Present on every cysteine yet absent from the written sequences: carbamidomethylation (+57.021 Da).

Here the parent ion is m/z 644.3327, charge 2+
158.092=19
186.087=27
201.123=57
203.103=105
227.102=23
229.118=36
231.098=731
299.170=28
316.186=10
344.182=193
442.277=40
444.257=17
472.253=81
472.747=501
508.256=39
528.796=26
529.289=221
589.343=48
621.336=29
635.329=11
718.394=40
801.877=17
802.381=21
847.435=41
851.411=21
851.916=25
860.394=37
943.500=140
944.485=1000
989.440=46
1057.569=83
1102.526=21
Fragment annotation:
mz,ion
158.092,y1-NH3
203.103,a2
227.102,int. PE
231.098,b2
316.186,a3
344.182,b3
442.277,y4
472.747,y8(2+)
529.289,y9(2+)
589.343,y5
635.329,prec-H2O(2+)
718.394,y6
847.435,y7
944.485,y8
1057.569,y9
Matches:
  TEIPEQ(deam)FGPIR	99%
Modified residues: deamidation on Q6
Monoisotopic mass: 1286.6507 Da
Intensity explained: 82%
Source protein: Echinoderm microtubule-associated protein-like 1 (EML1, O00423)
Location: 497-507
Organism: Homo sapiens
Precursor neutral mass: 1286.651 Da
Residues whose order the peaks leave open: T1-E2, G8-R11

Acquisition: The sample was sourced from Homo sapiens. The peptides come from proteins digested with trypsin. Peptides were fragmented with HCD.